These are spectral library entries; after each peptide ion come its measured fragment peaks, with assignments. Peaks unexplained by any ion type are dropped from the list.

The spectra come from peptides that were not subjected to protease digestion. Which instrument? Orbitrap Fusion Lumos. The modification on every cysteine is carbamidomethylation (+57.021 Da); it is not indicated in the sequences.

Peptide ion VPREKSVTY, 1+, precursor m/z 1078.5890
169.133 6 a(2)
197.128 5 b(2)
353.228 28 b(3)
454.275 12 a(4)
465.243 17 b(4)-NH3
482.270 20 b(4)
593.339 24 b(5)-NH3
597.323 12 y(5)
610.364 17 b(5)
669.400 6 a(6)
679.385 5 b(6)-H2O
680.370 30 b(6)-NH3
697.397 10 b(6)
726.367 9 y(6)
768.471 25 a(7)
779.439 24 b(7)-NH3
796.463 16 b(7)
865.437 10 y(7)-NH3
869.518 15 a(8)
879.502 17 b(8)-H2O
880.485 14 b(8)-NH3
882.466 39 y(7)
897.513 28 b(8)
962.489 19 y(8)-NH3
979.518 29 y(8)
1060.575 100 prec-H2O
1061.559 83 prec-NH3
Probability: 99%

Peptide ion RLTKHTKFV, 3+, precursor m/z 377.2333
110.071 59 imm. H
118.086 25 y(1)
120.081 64 imm. F
212.139 11 int TK-H2O
230.149 44 int TK
239.113 19 int HT
253.165 9 b(2)-NH3
265.154 16 y(2)
270.192 14 b(2)
343.244 15 a(3)
349.197 18 int TKH-H2O
353.229 8 b(3)-H2O
367.207 10 int TKH
371.239 32 b(3)
393.248 9 y(3)
482.306 15 b(4)-NH3
499.334 77 b(4)
514.276 22 int HTKF
608.397 62 a(5)
618.380 100 b(5)-H2O
631.355 30 y(5)
636.393 28 b(5)
709.445 29 a(6)
719.428 25 b(6)-H2O
737.441 50 b(6)
847.523 74 b(7)-H2O
865.529 63 b(7)
984.607 52 a(8)
994.591 84 b(8)-H2O
1012.602 71 b(8)
Probability: 99%

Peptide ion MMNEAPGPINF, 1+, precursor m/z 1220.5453
235.092 5 a(2)
252.133 14 int PGP
263.087 6 b(2)
280.127 16 y(2)
297.117 7 int NEA-H2O
315.129 16 int NEA
325.186 11 int PIN
365.217 41 int PGPI
377.129 8 b(3)
446.170 8 int MNEA
479.258 14 int PGPIN
490.263 26 y(4)
547.287 16 y(5)
627.314 7 y(6)-NH3
644.338 100 y(6)
Probability: 99%

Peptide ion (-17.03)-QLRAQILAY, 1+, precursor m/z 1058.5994
101.071 3 imm. Q
185.127 3 int LA
197.128 11 a(2)
199.179 3 int IL-CO
200.102 10 int AQ
214.154 4 int QI-CO
225.122 9 b(2)
227.174 5 int IL
228.145 3 int RA
242.149 6 int QI
253.117 7 y(2)
313.186 7 int AQI
353.227 7 a(3)
355.233 3 int QIL
381.223 28 b(3)
424.266 14 a(4)
435.233 100 b(4)-NH3
452.259 50 b(4)
552.323 10 a(5)
563.291 98 b(5)-NH3
580.319 22 b(5)
665.408 36 a(6)
676.376 51 b(6)-NH3
693.403 12 b(6)
778.490 25 a(7)
789.459 8 b(7)-NH3
806.489 21 b(7)
834.481 6 y(7)
849.529 37 a(8)
877.524 35 b(8)
1040.587 15 prec-H2O
1041.569 7 prec-NH3
Probability: 99%